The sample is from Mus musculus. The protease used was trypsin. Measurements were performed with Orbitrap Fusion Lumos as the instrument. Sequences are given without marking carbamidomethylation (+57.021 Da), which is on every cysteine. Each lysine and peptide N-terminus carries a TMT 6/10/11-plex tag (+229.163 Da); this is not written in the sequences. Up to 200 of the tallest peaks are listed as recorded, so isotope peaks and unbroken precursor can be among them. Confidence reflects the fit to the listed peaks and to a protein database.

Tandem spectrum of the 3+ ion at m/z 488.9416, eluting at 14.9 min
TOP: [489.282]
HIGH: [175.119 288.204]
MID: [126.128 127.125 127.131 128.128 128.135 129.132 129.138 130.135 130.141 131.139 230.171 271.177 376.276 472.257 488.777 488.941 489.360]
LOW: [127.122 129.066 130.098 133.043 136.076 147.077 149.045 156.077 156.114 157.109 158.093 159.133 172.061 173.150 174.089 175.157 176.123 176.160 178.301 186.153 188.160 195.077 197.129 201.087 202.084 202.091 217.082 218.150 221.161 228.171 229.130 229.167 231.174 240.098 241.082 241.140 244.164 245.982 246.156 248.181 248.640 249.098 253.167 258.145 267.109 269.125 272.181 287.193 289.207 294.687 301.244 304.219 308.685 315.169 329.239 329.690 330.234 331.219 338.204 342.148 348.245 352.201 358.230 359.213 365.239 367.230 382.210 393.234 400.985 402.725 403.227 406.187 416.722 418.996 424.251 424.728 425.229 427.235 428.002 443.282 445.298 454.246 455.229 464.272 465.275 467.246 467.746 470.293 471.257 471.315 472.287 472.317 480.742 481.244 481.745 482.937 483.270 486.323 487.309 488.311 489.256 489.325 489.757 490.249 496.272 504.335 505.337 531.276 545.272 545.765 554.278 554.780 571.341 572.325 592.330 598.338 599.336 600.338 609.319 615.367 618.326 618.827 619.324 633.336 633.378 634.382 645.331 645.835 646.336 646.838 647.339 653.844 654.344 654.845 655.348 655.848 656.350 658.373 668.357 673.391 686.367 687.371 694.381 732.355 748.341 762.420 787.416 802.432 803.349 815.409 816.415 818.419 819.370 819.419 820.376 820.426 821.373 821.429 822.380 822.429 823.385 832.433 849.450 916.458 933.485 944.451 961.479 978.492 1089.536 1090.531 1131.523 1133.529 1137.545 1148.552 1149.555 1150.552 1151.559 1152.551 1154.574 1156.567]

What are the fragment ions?
376.276 = y1 +K | 504.335 = y2 +Q | 633.378 = y3 +E | 762.420 = y4 +E | 849.450 = y5 +S | 978.492 = y6 +E | 331.219 = b1 +T | 244.164 = b2++ +R | 308.685 = b3++ +E | 352.201 = b4++ +S | 832.433 = b5 +E | 416.722 = b5++ | 961.479 = b6 +E | 481.244 = b6++ | 1089.536 = b7 +Q | 545.272 = b7++ | 486.323 = y2-H2O | 487.309 = y2-NH3 | 615.367 = y3-H2O | 480.742 = y6-H2O++ | 470.293 = b2-NH3 | 599.336 = b3-NH3 | 686.367 = b4-NH3 | 815.409 = b5-NH3 | 944.451 = b6-NH3 | 933.485 = a6 | 482.937 = precursor-H2O+++ | 488.941 = precursor+++ | 230.171 = intact tag | 126.128 = tag reporter | 127.122 = tag reporter | 127.125 = tag reporter | 127.131 = tag reporter | 128.128 = tag reporter | 128.135 = tag reporter | 129.132 = tag reporter | 129.138 = tag reporter | 130.135 = tag reporter | 130.141 = tag reporter | 131.139 = tag reporter | 231.174 = intact tag iso1 | 481.745 = b6++ iso1 | 483.270 = precursor-H2O+++ iso1 | 488.311 = y2-NH3 iso1 | 505.337 = y2 iso1 | 600.338 = b3-NH3 iso1 | 634.382 = y3 iso1 | 687.371 = b4-NH3 iso1 | 816.415 = b5-NH3 iso1 | 1090.531 = b7 iso1

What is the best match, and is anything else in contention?
TRESEEQK [firm]